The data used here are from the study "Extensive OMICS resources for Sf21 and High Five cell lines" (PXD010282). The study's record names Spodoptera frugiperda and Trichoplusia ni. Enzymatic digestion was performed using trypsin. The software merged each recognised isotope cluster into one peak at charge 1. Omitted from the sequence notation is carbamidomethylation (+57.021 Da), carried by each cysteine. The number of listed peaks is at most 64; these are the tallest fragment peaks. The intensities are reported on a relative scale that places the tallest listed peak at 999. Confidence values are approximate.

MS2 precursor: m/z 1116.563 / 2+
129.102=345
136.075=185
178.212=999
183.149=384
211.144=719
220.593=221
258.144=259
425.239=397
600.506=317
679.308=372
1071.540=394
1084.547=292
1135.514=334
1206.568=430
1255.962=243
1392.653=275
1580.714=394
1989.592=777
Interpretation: VKPLVDSTWALEDVGEAM(ox)QK, 0.90
Molecular formula: C98H158N24O33S
Calculated mass: 2231.1144 Da
Intensity explained: 48%
Bonds covered: 5 of 19
Observed mass: 2231.111 Da
Order not shown by the fragments: V1-D6, S7-T8, L11-V14, G15-K20
Interpreted peaks: 679.308 (y6), 1135.514 (y10), 1206.568 (y11), 1392.653 (y12), 1580.714 (y14), 129.102 (y1-H2O), 258.144 (y2-NH3), 211.144 (b2-NH3), 425.239 (PLVD internal)